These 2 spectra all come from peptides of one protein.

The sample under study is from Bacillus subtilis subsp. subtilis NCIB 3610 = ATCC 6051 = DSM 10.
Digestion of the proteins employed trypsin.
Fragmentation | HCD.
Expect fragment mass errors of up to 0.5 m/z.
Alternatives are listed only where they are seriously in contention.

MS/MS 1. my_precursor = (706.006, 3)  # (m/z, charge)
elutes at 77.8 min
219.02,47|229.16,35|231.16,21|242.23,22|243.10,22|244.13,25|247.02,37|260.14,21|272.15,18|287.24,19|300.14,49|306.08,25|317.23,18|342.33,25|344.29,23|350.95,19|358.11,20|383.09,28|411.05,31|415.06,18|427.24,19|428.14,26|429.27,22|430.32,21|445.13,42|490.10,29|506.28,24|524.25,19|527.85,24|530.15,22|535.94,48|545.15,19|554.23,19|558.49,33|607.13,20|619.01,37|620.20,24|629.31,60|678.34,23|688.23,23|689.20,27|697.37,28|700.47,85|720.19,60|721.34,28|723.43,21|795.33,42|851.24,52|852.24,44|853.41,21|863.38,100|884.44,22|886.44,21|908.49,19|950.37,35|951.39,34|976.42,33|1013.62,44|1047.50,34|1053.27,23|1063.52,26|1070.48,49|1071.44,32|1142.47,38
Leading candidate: DMLEAYQAMLVMTELAMR, 99%
Fragment assignments: 219.02 (a2) | 247.02 (b2) | 306.08 (y2) | 490.10 (y4) | 688.23 (y12-H2O²⁺) | 697.37 (y12²⁺) | 720.19 (y6) | 721.34 (y6 13C) | 851.24 (y7 or b7) | 950.37 (y8) | 1053.27 (b9) | 1063.52 (y9)

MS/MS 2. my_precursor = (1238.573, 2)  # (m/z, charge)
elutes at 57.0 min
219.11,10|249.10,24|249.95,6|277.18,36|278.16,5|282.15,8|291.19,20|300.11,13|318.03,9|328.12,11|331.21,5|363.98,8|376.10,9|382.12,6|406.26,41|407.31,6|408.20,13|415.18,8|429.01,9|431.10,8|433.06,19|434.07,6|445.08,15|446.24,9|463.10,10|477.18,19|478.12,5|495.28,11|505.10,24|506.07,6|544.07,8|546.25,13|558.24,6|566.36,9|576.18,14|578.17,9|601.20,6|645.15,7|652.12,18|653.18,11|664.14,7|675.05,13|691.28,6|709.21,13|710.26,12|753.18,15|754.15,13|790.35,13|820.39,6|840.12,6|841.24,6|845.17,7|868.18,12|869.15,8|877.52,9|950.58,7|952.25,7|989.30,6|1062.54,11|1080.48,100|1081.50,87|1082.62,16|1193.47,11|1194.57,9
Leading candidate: LYMSVDMEGISGLPDDTFVDSGK, 99%
Fragment assignments: 249.10 (a2) | 277.18 (b2) | 291.19 (y3) | 406.26 (y4) | 407.31 (y4 13C) | 408.20 (b3) | 477.18 (b4-H2O) | 478.12 (b4-H2O 13C) | 495.28 (b4) | 505.10 (y5) | 506.07 (y5 13C) | 566.36 (a5) | 576.18 (b5-H2O) | 652.12 (y6) | 691.28 (b6-H2O) | 709.21 (b6) | 753.18 (y7) | 868.18 (y8) | 869.15 (y8 13C) | 1062.54 (y10-H2O) | 1080.48 (y10) | 1193.47 (y11) | 1194.57 (y11 13C)

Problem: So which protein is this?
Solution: D-aminopeptidase (dppA, P26902).

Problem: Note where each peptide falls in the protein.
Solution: LYMSVDMEGISGLPDDTFVDSGK (3-25), DMLEAYQAMLVMTELAMR (253-270).

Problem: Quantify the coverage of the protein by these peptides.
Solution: Sequence coverage: 41/274 residues, 15%.